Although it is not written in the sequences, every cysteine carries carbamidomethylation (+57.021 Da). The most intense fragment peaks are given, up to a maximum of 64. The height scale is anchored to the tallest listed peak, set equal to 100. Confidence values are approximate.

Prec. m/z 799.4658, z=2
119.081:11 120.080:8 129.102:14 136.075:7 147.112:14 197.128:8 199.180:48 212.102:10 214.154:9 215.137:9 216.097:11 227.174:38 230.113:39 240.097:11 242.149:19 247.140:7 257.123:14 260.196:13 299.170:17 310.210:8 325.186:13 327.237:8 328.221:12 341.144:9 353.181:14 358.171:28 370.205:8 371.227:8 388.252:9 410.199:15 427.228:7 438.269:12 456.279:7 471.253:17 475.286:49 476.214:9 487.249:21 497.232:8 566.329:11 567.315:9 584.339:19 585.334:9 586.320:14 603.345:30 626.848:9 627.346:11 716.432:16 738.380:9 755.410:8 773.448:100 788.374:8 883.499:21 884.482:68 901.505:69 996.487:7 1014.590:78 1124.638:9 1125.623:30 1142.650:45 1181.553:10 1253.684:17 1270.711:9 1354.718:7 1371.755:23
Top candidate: LLTQQIQGLQSQLK (firm)
Modified residues: none
Error: -1.8 ppm
Share of listed intensity explained: 85%
Cleavages seen: 12 of 13
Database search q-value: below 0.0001
Order not shown by the fragments: none
Annotated peaks:
147.112	y1
260.196	y2
388.252	y3
475.286	y4
603.345	y5
716.432	y6
773.448	y7
901.505	y8
1014.590	y9
1142.650	y10
1270.711	y11
1371.755	y12
227.174	b2
328.221	b3
456.279	b4
584.339	b5
129.102	y1-H2O
371.227	y3-NH3
585.334	y5-H2O
586.320	y5-NH3
883.499	y8-H2O
884.482	y8-NH3
1124.638	y10-H2O
1125.623	y10-NH3
1253.684	y11-NH3
626.848	y11-H2O^2
627.346	y11-NH3^2
1354.718	y12-NH3
310.210	b3-H2O
438.269	b4-H2O
566.329	b5-H2O
567.315	b5-NH3
199.180	a2
197.128	internal-LT-H2O
212.102	internal-TQ-H2O
214.154	internal-QI-CO
215.137	internal-LT
216.097	internal-QS
230.113	internal-TQ
242.149	internal-QI
257.123	internal-QQ
299.170	internal-IQG
358.171	internal-TQQ
370.205	internal-QQI
427.228	internal-QIQG
471.253	internal-LTQQ

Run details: The sample was prepared from Mytilus edulis. Sample details: material: digestive gland mitochondria; extract: phosphoprotein enrichment; treatment: hypoxia-reoxygenation (10 min anoxia, 15 min reoxygenation). Cleaved with trypsin. Acquisition instrument: Q Exactive.